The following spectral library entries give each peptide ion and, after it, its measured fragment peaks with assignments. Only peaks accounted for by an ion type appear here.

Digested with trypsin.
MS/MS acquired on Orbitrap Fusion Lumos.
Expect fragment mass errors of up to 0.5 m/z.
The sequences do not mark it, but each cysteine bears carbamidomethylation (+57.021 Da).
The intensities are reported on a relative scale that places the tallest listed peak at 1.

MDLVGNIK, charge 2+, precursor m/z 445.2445
129.13(0.49) y1-H2O
147.07(0.29) y1
219.09(0.33) a2
229.08(0.22) b2-H2O
247.14(0.70) b2
260.22(0.34) y2
360.16(0.18) b3
374.15(0.14) y3
431.30(1.00) y4
436.21(0.22) precursor-H2O++
530.26(0.87) y5
531.07(0.09) y5 13C
643.47(0.59) y6
758.40(0.89) y7
Confidence in the match: 0.99

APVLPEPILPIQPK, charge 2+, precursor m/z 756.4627
129.11(0.09) y1-H2O
141.10(0.22) a2
169.09(0.64) b2
227.10(0.20) y2-NH3
244.20(0.31) y2
250.14(0.16) b3-H2O
268.19(0.95) b3
353.22(0.35) a4
355.19(0.19) y3-NH3
381.26(0.43) b4
453.26(0.16) y8++
485.45(0.10) y4
565.37(0.09) y5-NH3
582.30(1.00) y5
607.43(0.11) b6
677.36(0.06) y6-H2O
695.34(0.27) y6
905.54(0.50) y8
Confidence in the match: 0.99

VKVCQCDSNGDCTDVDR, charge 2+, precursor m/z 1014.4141
175.16(0.57) y1
228.25(0.71) b2
273.04(0.39) y2-NH3
290.07(0.36) y2
309.18(0.50) b3-H2O
327.18(0.20) b3
389.24(1.00) y3
504.22(0.39) y4
570.16(0.12) y10++
588.24(0.14) y5-NH3
605.13(0.14) y5
765.31(0.71) y6
766.21(0.18) y6 13C
937.34(0.12) y8
Confidence in the match: 0.99